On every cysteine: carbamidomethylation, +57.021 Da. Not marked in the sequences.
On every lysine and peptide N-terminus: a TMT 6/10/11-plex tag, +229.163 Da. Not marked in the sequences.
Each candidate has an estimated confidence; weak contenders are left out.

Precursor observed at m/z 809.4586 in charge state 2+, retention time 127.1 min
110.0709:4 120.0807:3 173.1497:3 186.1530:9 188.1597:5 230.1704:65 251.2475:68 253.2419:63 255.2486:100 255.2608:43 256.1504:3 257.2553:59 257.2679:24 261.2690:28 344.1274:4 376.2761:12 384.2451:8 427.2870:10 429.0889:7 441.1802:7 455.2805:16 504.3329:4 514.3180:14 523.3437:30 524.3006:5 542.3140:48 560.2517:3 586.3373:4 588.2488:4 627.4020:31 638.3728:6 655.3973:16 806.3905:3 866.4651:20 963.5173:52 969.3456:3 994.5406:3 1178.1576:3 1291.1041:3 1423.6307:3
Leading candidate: PGASLPPMDFK [0.99]
Intensity explained: 44%; Bonds covered: 8 of 10; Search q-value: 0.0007; Measured neutral mass: 1616.903 Da; Stretches of unproven order: P1-G2, P7-M8
Peak annotations: 376.2761 -> y1, 523.3437 -> y2, 638.3728 -> y3, 866.4651 -> y5, 963.5173 -> y6, 384.2451 -> b2, 455.2805 -> b3, 542.3140 -> b4, 655.3973 -> b5, 524.3006 -> b4-H2O, 427.2870 -> a3, 514.3180 -> a4, 627.4020 -> a5, 344.1274 -> int PMD, 441.1802 -> int PPMD, 588.2488 -> int PPMDF, 120.0807 -> immonium F, 230.1704 -> tag ion

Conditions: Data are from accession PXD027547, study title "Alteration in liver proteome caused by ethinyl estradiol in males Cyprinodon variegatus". The sample was prepared from Cyprinodon variegatus. Experimental condition: run type: fraction series; material: liver; sex: male; TMT mix: 5 ethinyl estradiol 100 ng/L pools and 5 solvent control (DMSO) pools; time: 7 days exposure. Digestion of the proteins employed trypsin. Spectrometer: LTQ Orbitrap Elite.